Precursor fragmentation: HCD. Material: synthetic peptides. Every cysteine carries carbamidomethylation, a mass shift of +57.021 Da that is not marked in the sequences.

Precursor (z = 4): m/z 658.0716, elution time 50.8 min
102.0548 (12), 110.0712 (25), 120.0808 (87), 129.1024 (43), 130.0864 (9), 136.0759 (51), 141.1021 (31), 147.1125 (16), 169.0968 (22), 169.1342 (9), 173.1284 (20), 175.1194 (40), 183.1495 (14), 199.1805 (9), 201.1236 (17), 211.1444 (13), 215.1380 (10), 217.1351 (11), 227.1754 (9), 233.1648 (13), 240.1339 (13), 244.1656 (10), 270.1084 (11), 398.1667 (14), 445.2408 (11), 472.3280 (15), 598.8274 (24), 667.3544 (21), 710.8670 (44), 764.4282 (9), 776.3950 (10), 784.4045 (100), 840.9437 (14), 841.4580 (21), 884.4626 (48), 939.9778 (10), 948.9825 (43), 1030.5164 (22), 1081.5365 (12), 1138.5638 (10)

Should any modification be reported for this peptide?
No, nothing to report.

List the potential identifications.
APANDTYESIFSHFREYEIAIR (confidence 0.99)

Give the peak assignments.
175.1194: y1; 472.3280: y4; 764.4282: y6; 598.8274: y9^2+; 667.3544: y10^2+; 445.2408: y10^3+; 710.8670: y11^2+; 784.4045: y12^2+; 840.9437: y13^2+; 884.4626: y14^2+; 948.9825: y15^2+; 1030.5164: y16^2+; 1138.5638: y18^2+; 169.0968: b2; 240.1339: b3; 939.9778: y15-H2O^2+; 141.1021: a2; 173.1284: SI-CO internal; 201.1236: SI internal; 398.1667: PAND internal; 102.0548: imm(E); 110.0712: imm(H); 120.0808: imm(F); 136.0759: imm(Y)

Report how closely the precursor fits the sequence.
Theoretical m/z = 658.0725, thus error = -1.4 ppm.